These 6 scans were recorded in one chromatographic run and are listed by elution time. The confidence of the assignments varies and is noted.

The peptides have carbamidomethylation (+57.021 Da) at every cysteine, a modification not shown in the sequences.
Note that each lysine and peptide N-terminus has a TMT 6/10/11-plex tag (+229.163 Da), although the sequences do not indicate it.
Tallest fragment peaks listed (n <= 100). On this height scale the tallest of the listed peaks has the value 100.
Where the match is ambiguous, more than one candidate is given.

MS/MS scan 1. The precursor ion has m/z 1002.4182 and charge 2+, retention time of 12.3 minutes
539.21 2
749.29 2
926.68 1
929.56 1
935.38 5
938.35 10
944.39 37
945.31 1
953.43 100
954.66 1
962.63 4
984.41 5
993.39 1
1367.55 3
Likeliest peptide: NQGGYGGSSSSSS(+79.97)YGSGR
P(correct): 0.10
Alternative assignments: NQGGYGGSS(+79.97)SSSSYGSGR, probability 0.10; NQGGYGGS(+79.97)SSSSSYGSGR, probability 0.10; NQGGYGGSSSS(+79.97)SSYGSGR, probability 0.10
Peak assignments (first sequence):
m/z 539.21: y(5)
m/z 749.29: b(5)
m/z 953.43: prec-98(2+)
m/z 1367.55: b(13)-98

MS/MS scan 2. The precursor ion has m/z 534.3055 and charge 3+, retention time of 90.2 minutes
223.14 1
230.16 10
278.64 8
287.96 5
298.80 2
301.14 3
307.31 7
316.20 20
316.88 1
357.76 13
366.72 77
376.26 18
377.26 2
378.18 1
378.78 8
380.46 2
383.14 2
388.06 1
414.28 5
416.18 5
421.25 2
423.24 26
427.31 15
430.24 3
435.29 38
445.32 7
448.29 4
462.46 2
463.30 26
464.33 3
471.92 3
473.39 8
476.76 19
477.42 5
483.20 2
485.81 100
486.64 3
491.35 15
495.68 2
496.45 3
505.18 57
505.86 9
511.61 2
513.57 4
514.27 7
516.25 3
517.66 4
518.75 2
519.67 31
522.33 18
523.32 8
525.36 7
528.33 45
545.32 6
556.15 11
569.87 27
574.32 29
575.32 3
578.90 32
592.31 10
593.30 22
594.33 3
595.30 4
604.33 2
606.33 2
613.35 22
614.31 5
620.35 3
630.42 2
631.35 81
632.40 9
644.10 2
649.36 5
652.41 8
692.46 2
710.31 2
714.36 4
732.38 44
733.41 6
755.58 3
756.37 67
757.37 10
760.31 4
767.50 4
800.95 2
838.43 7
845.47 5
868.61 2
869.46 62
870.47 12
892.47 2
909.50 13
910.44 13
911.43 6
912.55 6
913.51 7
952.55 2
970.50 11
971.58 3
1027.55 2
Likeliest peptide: SIYYITGES(-18.01)K
P(correct): 0.55
Alternative assignments: SIYYITGE(-18.01)SK, probability 0.35
Peak assignments (first sequence):
m/z 316.20: y(4)(2+)
m/z 357.76: y(5)-18(2+)
m/z 366.72: y(5)(2+)
m/z 376.26: y(1)
m/z 377.26: y(1) 13C
m/z 423.24: y(6)(2+)
m/z 427.31: y(2)-18
m/z 430.24: b(2)
m/z 435.29: b(5)(2+)
m/z 445.32: y(2)
m/z 476.76: b(6)-18(2+)
m/z 485.81: b(6)(2+)
m/z 505.18: y(7)(2+) or b(7)-18(2+)
m/z 514.27: b(7)(2+)
m/z 528.33: prec-18(3+)
m/z 569.87: b(8)-18(2+)
m/z 574.32: y(3)
m/z 578.90: b(8)(2+)
m/z 593.30: b(3)
m/z 594.33: b(3) 13C
m/z 613.35: b(9)(2+) or y(4)-18
m/z 631.35: y(4)
m/z 632.40: y(4) 13C
m/z 714.36: y(5)-18
m/z 732.38: y(5)
m/z 733.41: y(5) 13C
m/z 756.37: b(4)
m/z 757.37: b(4) 13C
m/z 845.47: y(6)
m/z 869.46: b(5)
m/z 870.47: b(5) 13C
m/z 970.50: b(6)
m/z 971.58: b(6) 13C
m/z 1027.55: b(7)

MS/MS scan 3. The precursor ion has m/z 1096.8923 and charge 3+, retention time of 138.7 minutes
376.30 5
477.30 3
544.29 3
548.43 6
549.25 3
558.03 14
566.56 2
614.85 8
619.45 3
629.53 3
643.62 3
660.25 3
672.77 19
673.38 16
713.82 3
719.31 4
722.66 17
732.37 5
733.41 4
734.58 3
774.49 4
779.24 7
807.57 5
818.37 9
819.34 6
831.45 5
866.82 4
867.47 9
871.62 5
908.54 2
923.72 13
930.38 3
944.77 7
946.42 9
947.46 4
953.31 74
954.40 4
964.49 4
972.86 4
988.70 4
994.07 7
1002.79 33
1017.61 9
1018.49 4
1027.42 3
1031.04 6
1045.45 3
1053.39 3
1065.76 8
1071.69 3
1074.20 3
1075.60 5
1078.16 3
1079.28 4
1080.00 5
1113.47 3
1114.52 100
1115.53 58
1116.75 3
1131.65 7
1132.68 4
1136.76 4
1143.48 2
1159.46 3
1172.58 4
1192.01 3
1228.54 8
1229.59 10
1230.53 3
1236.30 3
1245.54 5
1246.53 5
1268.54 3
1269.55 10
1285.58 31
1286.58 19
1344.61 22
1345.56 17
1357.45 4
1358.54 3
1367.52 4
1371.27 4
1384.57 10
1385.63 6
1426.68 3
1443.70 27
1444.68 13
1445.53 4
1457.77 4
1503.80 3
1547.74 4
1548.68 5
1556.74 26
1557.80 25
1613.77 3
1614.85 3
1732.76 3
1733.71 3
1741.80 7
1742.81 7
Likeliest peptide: none found

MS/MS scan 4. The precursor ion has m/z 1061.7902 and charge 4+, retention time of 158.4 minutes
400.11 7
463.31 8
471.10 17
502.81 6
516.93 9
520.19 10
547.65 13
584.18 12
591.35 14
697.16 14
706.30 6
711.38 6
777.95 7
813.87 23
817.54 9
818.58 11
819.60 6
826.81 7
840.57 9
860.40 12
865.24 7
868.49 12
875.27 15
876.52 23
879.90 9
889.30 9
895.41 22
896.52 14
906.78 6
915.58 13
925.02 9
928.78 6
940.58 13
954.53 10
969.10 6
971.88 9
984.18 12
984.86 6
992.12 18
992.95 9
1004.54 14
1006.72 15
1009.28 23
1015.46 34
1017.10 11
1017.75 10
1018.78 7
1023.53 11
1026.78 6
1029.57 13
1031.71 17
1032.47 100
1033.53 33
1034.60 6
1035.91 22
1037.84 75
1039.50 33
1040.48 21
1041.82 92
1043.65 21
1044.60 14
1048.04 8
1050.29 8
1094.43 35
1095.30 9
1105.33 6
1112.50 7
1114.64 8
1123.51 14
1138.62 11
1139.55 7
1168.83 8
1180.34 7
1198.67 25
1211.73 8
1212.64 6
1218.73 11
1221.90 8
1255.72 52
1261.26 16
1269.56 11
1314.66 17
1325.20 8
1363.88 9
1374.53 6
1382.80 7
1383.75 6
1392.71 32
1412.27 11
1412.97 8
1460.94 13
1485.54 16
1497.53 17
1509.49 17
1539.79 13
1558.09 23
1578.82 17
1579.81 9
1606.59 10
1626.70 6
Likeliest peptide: YGPQYGHPPPPPPPPEYGPHADSPVLMVYGLDQSK isolated at M+1
P(correct): 0.90
Peak assignments:
m/z 463.31: y(2)
m/z 516.93: b(7)(2+)
m/z 591.35: y(3)
m/z 706.30: y(4)
m/z 860.40: b(22)(3+)
m/z 876.52: y(6)
m/z 895.41: b(6)
m/z 896.52: b(6) 13C
m/z 1015.46: b(7)-17
m/z 1032.47: b(7)
m/z 1033.53: b(7) 13C
m/z 1039.50: y(7)
m/z 1040.48: y(7) 13C
m/z 1043.65: y(17)(2+)
m/z 1112.50: b(8)-17
m/z 1123.51: b(29)(3+)
m/z 1138.62: y(8)
m/z 1139.55: y(8) 13C
m/z 1261.26: b(33)(3+)
m/z 1269.56: y(9)
m/z 1363.88: y(23)(2+)
m/z 1382.80: y(10)
m/z 1383.75: y(10) 13C
m/z 1392.71: a(11)
m/z 1412.27: y(24)(2+)
m/z 1460.94: y(25)(2+)
m/z 1509.49: y(26)(2+)
m/z 1558.09: y(27)(2+)
m/z 1578.82: y(12)
m/z 1579.81: y(12) 13C
m/z 1606.59: y(28)(2+)

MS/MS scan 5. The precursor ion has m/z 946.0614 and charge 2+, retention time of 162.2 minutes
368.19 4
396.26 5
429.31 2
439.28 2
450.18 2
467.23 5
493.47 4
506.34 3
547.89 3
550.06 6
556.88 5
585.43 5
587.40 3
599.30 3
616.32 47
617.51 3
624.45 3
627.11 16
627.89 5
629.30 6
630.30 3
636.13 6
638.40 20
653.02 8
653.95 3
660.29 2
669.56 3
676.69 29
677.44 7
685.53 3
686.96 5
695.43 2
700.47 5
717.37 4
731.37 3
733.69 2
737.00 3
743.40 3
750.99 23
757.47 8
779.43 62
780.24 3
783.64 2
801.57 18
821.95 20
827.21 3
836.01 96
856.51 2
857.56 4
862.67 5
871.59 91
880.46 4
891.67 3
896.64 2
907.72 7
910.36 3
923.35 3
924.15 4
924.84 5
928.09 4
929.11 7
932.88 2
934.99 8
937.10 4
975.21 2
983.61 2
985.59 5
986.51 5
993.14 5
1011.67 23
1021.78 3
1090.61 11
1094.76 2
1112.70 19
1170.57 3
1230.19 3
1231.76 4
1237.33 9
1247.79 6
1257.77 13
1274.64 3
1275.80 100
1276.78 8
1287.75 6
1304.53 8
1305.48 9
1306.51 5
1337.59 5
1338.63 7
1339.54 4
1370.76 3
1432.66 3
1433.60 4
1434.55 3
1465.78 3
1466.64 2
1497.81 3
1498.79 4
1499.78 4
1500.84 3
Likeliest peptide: KLTPITYPQGLAM
P(correct): 0.99
Peak assignments:
m/z 587.40: b(1)
m/z 599.30: y(6)-17
m/z 616.32: y(6)
m/z 617.51: y(6) 13C
m/z 638.40: b(7)(2+)
m/z 700.47: b(2)
m/z 750.99: b(9)(2+)
m/z 779.43: y(7)
m/z 780.24: y(7) 13C
m/z 783.64: b(3)-18
m/z 801.57: b(3)
m/z 836.01: b(11)(2+)
m/z 871.59: b(12)(2+)
m/z 880.46: y(8)
m/z 983.61: a(5)
m/z 1011.67: b(5)
m/z 1090.61: y(10)
m/z 1094.76: b(6)-18
m/z 1112.70: b(6)
m/z 1247.79: a(7)
m/z 1257.77: b(7)-18
m/z 1275.80: b(7)
m/z 1276.78: b(7) 13C

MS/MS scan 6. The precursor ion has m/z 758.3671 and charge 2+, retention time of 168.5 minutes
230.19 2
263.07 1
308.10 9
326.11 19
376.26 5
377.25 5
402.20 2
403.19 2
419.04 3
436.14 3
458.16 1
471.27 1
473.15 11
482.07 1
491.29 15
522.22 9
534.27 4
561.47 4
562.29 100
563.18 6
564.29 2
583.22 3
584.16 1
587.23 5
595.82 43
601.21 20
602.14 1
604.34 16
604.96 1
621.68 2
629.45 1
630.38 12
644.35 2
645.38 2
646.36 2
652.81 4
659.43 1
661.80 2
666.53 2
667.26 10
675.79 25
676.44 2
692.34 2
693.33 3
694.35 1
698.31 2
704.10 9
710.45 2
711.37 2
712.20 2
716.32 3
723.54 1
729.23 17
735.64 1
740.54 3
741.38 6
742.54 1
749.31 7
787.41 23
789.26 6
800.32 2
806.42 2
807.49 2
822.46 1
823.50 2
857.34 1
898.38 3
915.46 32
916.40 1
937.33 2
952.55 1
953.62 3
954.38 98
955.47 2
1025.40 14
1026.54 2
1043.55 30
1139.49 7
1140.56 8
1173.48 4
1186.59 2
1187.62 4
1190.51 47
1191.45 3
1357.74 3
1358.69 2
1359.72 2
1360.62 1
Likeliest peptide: FNAPGAQQFCF
P(correct): 0.99
Peak assignments:
m/z 308.10: y(2)-18
m/z 326.11: y(2)
m/z 377.25: b(1)
m/z 473.15: y(3)
m/z 491.29: b(2)
m/z 534.27: a(3)
m/z 562.29: b(3)
m/z 563.18: b(3) 13C
m/z 583.22: y(4)-18
m/z 601.21: y(4)
m/z 602.14: y(4) 13C
m/z 716.32: b(5)
m/z 729.23: y(5)
m/z 749.31: prec-18(2+)
m/z 787.41: b(6)
m/z 898.38: b(7)-17
m/z 915.46: b(7)
m/z 916.40: b(7) 13C
m/z 937.33: y(8)-17
m/z 954.38: y(8)
m/z 955.47: y(8) 13C
m/z 1025.40: y(9)
m/z 1043.55: b(8)
m/z 1139.49: y(10)
m/z 1173.48: b(9)-17
m/z 1190.51: b(9)
m/z 1191.45: b(9) 13C

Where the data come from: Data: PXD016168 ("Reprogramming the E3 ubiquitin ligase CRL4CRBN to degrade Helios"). The biological source of the sample is Homo sapiens. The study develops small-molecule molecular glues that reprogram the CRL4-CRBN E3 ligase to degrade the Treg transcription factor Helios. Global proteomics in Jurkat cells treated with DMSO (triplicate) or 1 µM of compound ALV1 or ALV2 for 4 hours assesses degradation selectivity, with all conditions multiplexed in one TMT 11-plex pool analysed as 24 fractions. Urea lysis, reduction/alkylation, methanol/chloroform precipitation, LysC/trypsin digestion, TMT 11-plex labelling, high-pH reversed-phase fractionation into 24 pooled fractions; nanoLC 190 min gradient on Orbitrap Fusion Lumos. Experimental condition: run type: fraction series; strain: Jurkat; material: cells; health: T-cell acute lymphoblastic leukemia cell line; time: 4 hours; tmt channels: vehicle (DMSO) x3, ALV1 1 µM, ALV2 1 µM; fraction: 2. The proteins underwent trypsin digestion. Acquired on Orbitrap Fusion Lumos with CID. Fragment masses are of low resolution, good to about 0.5 m/z.